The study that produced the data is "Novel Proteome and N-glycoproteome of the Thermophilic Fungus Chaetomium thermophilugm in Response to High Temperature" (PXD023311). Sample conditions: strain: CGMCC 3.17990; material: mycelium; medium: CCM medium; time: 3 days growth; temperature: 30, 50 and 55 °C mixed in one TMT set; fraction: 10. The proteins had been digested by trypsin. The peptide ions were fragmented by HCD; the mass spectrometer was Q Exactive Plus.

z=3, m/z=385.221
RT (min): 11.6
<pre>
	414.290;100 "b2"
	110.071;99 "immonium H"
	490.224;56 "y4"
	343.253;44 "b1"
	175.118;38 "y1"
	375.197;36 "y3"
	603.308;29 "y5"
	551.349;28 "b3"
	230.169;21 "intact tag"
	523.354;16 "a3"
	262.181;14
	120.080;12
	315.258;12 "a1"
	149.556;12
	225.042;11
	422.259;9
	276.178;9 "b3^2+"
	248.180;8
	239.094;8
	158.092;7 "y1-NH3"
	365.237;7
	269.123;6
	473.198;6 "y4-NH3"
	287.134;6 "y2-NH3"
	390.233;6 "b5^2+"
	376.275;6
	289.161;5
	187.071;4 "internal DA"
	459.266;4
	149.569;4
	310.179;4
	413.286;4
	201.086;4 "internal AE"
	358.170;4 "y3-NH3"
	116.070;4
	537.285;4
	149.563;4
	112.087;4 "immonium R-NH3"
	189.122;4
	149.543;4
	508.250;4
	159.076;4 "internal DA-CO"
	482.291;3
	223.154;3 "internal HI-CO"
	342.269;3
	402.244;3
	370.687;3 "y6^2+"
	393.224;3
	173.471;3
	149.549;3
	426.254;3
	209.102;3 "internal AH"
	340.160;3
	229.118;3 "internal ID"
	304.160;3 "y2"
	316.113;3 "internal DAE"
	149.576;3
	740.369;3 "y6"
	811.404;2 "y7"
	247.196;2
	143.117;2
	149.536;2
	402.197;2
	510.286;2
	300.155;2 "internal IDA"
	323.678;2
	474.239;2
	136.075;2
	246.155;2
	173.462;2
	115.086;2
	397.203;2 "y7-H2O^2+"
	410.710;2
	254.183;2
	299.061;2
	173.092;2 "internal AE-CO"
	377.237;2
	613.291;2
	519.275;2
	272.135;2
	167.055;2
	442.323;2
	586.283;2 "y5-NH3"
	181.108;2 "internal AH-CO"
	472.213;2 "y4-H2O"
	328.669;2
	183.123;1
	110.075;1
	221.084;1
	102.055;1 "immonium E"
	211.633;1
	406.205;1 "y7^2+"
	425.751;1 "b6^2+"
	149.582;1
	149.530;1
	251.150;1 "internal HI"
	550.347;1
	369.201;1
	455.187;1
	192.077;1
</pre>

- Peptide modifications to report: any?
  Affirmative: a TMT 6/10/11-plex tag on the N-terminus.

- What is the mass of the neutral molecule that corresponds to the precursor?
  Evaluating 3 × (m/z − 1.00728) gives 1152.641 Da.

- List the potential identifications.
  #1 [+229.1629]-LAHIDAER: very strong, 99%

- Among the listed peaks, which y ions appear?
  y1, y2, y3, y4, y5, y6 and y7.

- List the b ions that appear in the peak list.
  b1, b2, b3, b5 and b6.

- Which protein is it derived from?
  Uncharacterized protein (CTHT_0009670, G0S0D9, Chaetomium thermophilum), residues 1171 to 1178.

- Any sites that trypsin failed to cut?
  Zero.